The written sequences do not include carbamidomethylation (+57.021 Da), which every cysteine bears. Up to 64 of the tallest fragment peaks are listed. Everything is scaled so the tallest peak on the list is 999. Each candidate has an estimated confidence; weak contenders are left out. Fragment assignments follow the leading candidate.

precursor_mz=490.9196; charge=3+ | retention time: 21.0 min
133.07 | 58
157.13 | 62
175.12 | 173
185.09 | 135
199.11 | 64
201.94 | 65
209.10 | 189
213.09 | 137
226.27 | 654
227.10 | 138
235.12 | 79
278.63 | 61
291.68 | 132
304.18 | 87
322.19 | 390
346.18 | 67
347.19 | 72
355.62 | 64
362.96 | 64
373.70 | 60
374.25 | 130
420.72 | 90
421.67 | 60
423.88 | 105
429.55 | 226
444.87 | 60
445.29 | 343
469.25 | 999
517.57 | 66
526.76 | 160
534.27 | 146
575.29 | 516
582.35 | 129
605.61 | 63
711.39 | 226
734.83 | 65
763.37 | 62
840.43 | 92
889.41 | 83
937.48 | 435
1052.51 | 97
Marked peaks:
157.13  a2
175.12  y1
185.09  internal PD-CO
199.11  internal PE-CO
209.10  internal AH
213.09  internal PD
227.10  internal PE
235.12  internal HP
291.68  y5 2+
304.18  b3-H2O
322.19  b3
347.19  y6-H2O 2+
374.25  y3
420.72  y7 2+
429.55  y11 3+
445.29  y4
469.25  y8 2+
526.76  y9 2+
534.27  b5
575.29  y10 2+
582.35  y5
711.39  y6
840.43  y7
889.41  b8
937.48  y8
1052.51  y9
Leading candidate: LAHPDPEEHAAKR, very strong
Formula: C63H99N21O20
Calculated monoisotopic mass: 1469.7375 Da
Intensity explained: 77%

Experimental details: Organisms in this study: Synechocystis sp. PCC 6803 and Chlamydomonas reinhardtii. Sample conditions: extract: co-immunoprecipitation eluate, in-gel trypsin digest. The digest was prepared with trypsin. The method of fragmentation was HCD.